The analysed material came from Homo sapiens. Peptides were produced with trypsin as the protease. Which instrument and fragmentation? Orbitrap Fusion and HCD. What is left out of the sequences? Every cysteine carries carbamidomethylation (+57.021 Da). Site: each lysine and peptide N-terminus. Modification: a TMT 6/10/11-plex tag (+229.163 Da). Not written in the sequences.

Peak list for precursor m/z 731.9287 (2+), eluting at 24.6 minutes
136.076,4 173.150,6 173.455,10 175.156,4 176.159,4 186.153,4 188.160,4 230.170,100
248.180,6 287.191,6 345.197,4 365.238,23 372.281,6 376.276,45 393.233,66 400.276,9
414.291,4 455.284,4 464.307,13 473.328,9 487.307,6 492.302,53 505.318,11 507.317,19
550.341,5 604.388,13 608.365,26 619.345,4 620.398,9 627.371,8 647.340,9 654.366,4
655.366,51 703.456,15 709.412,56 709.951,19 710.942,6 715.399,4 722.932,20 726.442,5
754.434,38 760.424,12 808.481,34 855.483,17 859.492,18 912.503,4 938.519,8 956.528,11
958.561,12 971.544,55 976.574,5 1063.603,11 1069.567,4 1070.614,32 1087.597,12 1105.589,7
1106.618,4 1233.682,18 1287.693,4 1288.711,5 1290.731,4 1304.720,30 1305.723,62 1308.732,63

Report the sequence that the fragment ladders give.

The precursor ion at m/z 731.9287 carries charge 2+, so its neutral mass is 1461.843 Da.

y series (read from the C-terminus; start 19.018, water plus a proton):
y1 376.276: +357.258 = K(+229.16)
y2 507.317: +131.041 = M
y3 608.365: +101.048 = T
y4 709.412: +101.047 = T
y5 808.481: +99.069 = V
y6 971.544: +163.063 = Y
y7 1070.614: +99.070 = V
Delta (MH+ - last y): 392.24 = Y with the terminal +229.16

Reading from the N-terminal end, the b series starts at a proton (1.007):
b1 393.233: +392.226 = Y with the terminal +229.16
b2 492.302: +99.069 = V
b3 655.366: +163.064 = Y
b4 754.434: +99.068 = V
b5 855.483: +101.049 = T
b6 956.528: +101.045 = T
Whole peptide (MH+, less water) minus the last b ion: 488.31 = a gap, perhaps K(+229.16) + M

Sequence matched: YVYVTTMK (theoretical mass 1461.831 Da).

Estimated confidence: good, 90%
Peak labels: immonium Y = 136.076, intact tag = 230.170, a1+ = 365.238, y1+ = 376.276, b1+ = 393.233, a2+ = 464.307, b2+ = 492.302, y2+ = 507.317, y3+ = 608.365, a3+ = 627.371, b3+ = 655.366, y4+ = 709.412, a4+ = 726.442, b4+ = 754.434, y5+ = 808.481, b5+ = 855.483, b6-H2O+ = 938.519, b6+ = 956.528, y6+ = 971.544, b7-H2O+ = 1069.567, y7+ = 1070.614
Probably mixed in: GISCIVVEK, charge 2, m/z 731.94; its peaks: b2+ = 400.276, b3+ = 487.307, y2+ = 505.318, y3+ = 604.388, b4+ = 647.340, y4+ = 703.456, b5+ = 760.424, b6+ = 859.492, b7+ = 958.561, y6+ = 976.574, y7+ = 1063.603, b8+ = 1087.597